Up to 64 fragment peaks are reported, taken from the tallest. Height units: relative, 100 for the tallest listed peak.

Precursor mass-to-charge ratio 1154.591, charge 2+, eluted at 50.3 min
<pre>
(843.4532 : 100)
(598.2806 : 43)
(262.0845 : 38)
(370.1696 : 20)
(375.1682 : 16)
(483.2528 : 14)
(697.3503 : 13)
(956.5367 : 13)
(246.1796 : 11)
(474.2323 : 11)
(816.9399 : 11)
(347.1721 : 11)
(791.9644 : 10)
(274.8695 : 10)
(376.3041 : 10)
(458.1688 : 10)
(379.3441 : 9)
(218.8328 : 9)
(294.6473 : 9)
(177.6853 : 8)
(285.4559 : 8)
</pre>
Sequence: GGM[Oxidation]IVDVFGIEAFLPGSQIDVK (probable)
Elemental formula: C105H166N24O32S | Theoretical neutral mass: 2307.1821 Da | Backbone bonds with an ion: 6 of 21 | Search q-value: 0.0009 | Source protein: 30S ribosomal protein S1 (rpsA, A5FG81) | Taxon: Flavobacterium johnsoniae | Neutral mass: 2307.167 Da
Explained peaks: 246.1796 = y2, 843.4532 = y8, 956.5367 = y9, 262.0845 = b3, 375.1682 = b4, 474.2323 = b5, 347.1721 = a4, 370.1696 = int. PGSQ, 483.2528 = int. PGSQI, 598.2806 = int. PGSQID

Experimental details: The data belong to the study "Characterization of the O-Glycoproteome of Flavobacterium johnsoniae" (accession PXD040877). Derived from Flavobacterium johnsoniae UW101. Conditions of this sample: strain: UW101; material: soluble fraction; extract: SDS-PAGE gel bands, trypsin digest. Proteolysis: trypsin. The data come from Orbitrap Fusion Lumos.